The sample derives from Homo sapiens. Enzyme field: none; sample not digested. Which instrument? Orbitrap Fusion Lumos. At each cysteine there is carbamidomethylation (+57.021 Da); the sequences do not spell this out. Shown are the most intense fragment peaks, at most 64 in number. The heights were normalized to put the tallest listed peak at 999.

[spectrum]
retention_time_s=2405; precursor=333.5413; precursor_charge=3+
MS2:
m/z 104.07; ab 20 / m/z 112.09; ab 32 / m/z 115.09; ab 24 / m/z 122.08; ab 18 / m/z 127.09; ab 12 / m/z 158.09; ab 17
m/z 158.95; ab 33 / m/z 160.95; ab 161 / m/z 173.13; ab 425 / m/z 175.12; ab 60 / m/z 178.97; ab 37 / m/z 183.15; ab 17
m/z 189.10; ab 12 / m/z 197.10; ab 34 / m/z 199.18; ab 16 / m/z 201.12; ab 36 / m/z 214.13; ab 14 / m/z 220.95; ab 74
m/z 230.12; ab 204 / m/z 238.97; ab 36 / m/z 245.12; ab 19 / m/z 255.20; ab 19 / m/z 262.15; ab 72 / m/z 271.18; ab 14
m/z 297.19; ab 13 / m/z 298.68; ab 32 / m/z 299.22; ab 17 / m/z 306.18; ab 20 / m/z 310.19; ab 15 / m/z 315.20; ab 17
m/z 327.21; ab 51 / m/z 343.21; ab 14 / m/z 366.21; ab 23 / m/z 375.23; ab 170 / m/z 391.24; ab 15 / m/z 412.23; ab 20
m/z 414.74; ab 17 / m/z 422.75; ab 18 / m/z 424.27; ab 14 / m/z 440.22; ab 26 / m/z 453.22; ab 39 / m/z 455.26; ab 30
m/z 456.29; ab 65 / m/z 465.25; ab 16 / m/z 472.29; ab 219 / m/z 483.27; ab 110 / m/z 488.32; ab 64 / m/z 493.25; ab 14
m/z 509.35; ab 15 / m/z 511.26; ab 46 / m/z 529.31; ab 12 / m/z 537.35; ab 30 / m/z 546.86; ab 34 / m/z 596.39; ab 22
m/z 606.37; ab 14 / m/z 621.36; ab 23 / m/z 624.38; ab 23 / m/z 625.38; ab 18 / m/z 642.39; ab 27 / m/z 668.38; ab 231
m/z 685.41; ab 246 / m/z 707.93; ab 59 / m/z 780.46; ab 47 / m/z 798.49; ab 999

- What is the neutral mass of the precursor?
  That works out to 997.602 Da: (m/z − 1.00728) × 3.

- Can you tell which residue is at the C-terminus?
  R, that is, arginine.

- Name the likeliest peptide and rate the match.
  SLLGRPLSR [confident]

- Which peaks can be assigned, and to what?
  175.12 -> y1, 262.15 -> y2, 375.23 -> y3, 472.29 -> y4, 685.41 -> y6, 343.21 -> y6 2+, 798.49 -> y7, 456.29 -> y8 2+, 201.12 -> b2, 624.38 -> b6, 158.09 -> y1-NH3, 245.12 -> y2-NH3, 455.26 -> y4-NH3, 306.18 -> y5-NH3 2+, 668.38 -> y6-NH3, 391.24 -> y7-NH3 2+, 606.37 -> b6-H2O, 173.13 -> a2, 596.39 -> a6, 214.13 -> GR internal, 327.21 -> LGR internal, 424.27 -> LGRP internal, 112.09 -> Imm-R-NH3

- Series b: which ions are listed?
  b2 and b6.